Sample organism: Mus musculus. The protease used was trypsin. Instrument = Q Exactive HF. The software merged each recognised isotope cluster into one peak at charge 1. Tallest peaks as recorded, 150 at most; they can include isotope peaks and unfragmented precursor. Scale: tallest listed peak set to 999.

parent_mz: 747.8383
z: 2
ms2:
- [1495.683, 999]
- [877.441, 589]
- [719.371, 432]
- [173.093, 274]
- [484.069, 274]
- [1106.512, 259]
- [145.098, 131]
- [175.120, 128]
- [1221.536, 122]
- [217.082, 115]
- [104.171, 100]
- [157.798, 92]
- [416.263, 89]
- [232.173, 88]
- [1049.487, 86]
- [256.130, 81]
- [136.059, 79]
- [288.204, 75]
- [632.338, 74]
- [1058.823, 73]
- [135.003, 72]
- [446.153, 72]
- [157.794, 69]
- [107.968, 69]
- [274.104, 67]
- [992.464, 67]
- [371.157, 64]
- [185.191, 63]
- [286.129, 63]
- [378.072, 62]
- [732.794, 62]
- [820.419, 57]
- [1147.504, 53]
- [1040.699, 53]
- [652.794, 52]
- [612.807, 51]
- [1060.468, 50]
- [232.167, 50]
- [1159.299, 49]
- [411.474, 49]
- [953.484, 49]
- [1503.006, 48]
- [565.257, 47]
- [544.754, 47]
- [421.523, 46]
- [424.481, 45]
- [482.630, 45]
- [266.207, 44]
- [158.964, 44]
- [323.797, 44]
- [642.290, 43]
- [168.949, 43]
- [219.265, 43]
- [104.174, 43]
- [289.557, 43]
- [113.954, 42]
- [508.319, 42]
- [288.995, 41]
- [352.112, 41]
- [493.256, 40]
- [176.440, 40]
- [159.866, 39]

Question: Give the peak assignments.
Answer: 877.441 y8, 719.371 y6, 173.093 b2, 1106.512 y11, 145.098 a2, 175.120 y1, 1221.536 y12, 217.082 internal TD, 416.263 y3, 1049.487 y10, 256.130 b3-H2O, 288.204 y2, 632.338 y5, 274.104 internal TDG, 992.464 y9, 371.157 b4-H2O, 820.419 y7, 652.794 y13-H2O 2+, 544.754 y11-H2O 2+

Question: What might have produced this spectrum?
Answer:
1. ATTDGGDGTSSEQIR (confidence 99%)

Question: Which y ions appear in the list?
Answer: y1, y2, y3, y5, y6, y7, y8, y9, y10, y11 and y12.